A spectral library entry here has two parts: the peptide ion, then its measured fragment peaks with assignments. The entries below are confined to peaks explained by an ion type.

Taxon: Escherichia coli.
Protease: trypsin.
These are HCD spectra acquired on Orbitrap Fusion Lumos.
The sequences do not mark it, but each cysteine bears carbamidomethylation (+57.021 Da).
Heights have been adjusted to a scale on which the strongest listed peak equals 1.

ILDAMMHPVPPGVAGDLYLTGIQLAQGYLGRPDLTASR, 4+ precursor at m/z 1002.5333
199.1811 | 0.061 <a2>;
351.2041 | 0.050 <internal VPPG>;
486.7669 | 0.054 <y9²⁺>;
547.3217 | 0.071 <y5>;
653.3517 | 0.094 <y12²⁺>;
679.8542 | 0.135 <b13²⁺>;
715.3737 | 0.088 <b14²⁺>;
715.8736 | 0.089 <b14²⁺ 13C>;
717.3819 | 0.063 <y13²⁺>;
717.8834 | 0.067 <y13²⁺ 13C>;
752.9000 | 0.167 <y14²⁺>;
759.4042 | 0.067 <y7>;
801.3974 | 0.235 <b16²⁺>;
809.4420 | 0.167 <y15²⁺>;
812.3824 | 0.072 <b7>;
857.9393 | 0.241 <b17²⁺>;
858.4410 | 0.292 <b17²⁺ 13C>;
873.4716 | 0.291 <y16²⁺>;
873.9728 | 0.346 <y16²⁺ 13C>;
930.0135 | 0.216 <y17²⁺>;
939.4714 | 0.267 <b18²⁺>;
958.5242 | 1.000 <y18²⁺>;
996.0126 | 0.136 <b19²⁺>;
996.5151 | 0.280 <b19²⁺ 13C>;
998.2787 | 0.175 <precursor-NH3⁴⁺>;
998.5309 | 0.197 <precursor-NH3⁴⁺ 13C>;
1000.5400 | 0.195 <y29³⁺>;
1000.8741 | 0.408 <y29³⁺ 13C>;
1008.5031 | 0.534 <b9>;
1009.0479 | 0.829 <y19²⁺>;
1046.5374 | 0.228 <b20²⁺>;
1065.5902 | 0.744 <y20²⁺>;
1147.1219 | 0.619 <y21²⁺>;
1203.6635 | 0.136 <y22²⁺>;
1252.6625 | 0.074 <y23-NH3²⁺>;
1259.6316 | 0.063 <b12>;
1261.1774 | 0.068 <y23²⁺>;
1289.6880 | 0.141 <y24²⁺>;
1290.1890 | 0.326 <y24²⁺ 13C>;
1325.2067 | 0.086 <y25²⁺>;
1325.7091 | 0.175 <y25²⁺ 13C>;
1358.7000 | 0.106 <b13>;
1601.7863 | 0.087 <b16>;
1602.7889 | 0.096 <b16 13C>;
1714.8717 | 0.057 <b17>
Probability: 99%